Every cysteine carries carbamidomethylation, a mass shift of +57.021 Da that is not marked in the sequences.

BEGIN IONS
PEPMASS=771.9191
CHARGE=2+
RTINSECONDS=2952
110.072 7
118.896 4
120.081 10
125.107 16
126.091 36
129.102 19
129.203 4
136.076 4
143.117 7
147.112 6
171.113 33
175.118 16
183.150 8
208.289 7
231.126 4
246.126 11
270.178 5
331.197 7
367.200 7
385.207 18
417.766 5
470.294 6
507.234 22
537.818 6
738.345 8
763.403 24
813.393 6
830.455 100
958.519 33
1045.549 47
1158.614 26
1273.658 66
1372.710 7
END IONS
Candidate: (ac)-KVDLSQPLIATCR
Est. probability: 0.85
Modified residues: acetylation on the N-terminus
Calculated monoisotopic mass: 1541.8236 Da
Explained intensity: 71%
Organism: Homo sapiens
Observed mass: 1541.824 Da
Matched peaks: 830.455 (y(7)) | 1273.658 (y(11)) | 1045.549 (y(9)) | 958.519 (y(8)) | 171.113 (b(1)) | 1158.614 (y(10)) | 763.403 (precursor-NH3++) | 507.234 (y(4)) | 385.207 (b(3)) | 175.118 (y(1)) | 143.117 (a(1)) | 1372.710 (y(12)) | 367.200 (y(6)++) | 270.178 (b(2))

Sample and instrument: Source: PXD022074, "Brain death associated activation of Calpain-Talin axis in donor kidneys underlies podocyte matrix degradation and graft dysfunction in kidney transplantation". The sample material stems from Homo sapiens. Recorded for this sample: run type: fraction series; material: kidney cortex biopsy, pooled; fraction: gel slice 17. The peptides result from digestion with trypsin. MS instrument: Q Exactive HF.